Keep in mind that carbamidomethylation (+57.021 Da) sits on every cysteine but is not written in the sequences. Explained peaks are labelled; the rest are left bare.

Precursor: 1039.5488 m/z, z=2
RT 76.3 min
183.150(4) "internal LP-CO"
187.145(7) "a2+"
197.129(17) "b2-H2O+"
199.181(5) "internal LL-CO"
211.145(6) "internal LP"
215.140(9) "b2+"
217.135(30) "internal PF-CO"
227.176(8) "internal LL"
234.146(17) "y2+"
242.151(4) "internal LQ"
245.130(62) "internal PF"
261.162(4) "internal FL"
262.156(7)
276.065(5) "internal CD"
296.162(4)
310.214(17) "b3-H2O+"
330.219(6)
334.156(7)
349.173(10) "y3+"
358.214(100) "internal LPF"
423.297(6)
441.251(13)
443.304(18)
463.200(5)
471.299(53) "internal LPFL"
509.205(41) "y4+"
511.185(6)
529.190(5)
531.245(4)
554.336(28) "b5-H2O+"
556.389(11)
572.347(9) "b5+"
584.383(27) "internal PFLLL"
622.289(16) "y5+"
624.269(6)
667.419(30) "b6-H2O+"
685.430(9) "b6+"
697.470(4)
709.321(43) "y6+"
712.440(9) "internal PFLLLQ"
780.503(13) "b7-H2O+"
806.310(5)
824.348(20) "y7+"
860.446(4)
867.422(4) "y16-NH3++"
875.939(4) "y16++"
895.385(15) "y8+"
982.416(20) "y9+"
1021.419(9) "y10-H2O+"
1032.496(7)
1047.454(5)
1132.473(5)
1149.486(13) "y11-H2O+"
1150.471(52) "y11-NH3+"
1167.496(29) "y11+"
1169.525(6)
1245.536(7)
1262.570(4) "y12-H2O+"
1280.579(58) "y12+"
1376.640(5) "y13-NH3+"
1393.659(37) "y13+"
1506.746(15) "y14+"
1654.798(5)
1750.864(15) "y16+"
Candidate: LTLPFLLLQGSADSLCDSK (very high, 99%)
PTMs: only the fixed ones; Chemical formula: C92H152N22O30S; Monoisotopic mass: 2077.0765 Da; Mass error: +3.1 ppm; Matched intensity: 86%; Cleavages seen: 14 of 18; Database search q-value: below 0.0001; Protein's organism: Zalophus californianus; Neutral mass: 2077.083 Da; Stretches of unproven order: L1-T2, P4-F5, Q9-G10, S18-K19

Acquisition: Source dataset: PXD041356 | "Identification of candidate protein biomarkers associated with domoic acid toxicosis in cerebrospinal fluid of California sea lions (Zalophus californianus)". Source species: Zalophus californianus. Experimental condition: material: cerebrospinal fluid; setting: stranded animals in rehabilitation, collected post-mortem. Digestion of the proteins employed trypsin. The experiment used Orbitrap Fusion Lumos as its mass spectrometer.